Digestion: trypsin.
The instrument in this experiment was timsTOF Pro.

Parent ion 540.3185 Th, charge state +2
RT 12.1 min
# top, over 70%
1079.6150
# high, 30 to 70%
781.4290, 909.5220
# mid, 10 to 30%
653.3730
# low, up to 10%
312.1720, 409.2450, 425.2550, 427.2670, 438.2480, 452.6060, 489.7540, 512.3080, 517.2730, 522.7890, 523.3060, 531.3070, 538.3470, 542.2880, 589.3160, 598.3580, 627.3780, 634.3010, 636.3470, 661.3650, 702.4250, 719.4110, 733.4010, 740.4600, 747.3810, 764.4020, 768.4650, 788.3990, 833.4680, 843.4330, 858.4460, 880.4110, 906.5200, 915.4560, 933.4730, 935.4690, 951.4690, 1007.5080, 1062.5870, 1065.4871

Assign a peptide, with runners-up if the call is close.
GIKQDLIHR
P(correct): 99%
Could also be: none

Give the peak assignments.
y2 312.17; y3 425.26; b4 427.27; prec-H2O²⁺ 531.31; y4 538.35; b5 542.29; y5-NH3 636.35; y5 653.37; a7 740.46; y6-NH3 764.40; b7 768.47; y6 781.43; y7 909.52

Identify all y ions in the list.
y2, y3, y4, y5, y6 and y7.

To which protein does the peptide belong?
SAP domain-containing ribonucleoprotein (SARNP, P82979, Homo sapiens), residues 29 to 37.

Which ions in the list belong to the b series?
b4, b5 and b7.

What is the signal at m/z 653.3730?
m/z 653.3730 is identified as y5, representing the last 5 residues (DLIHR), charge 1+.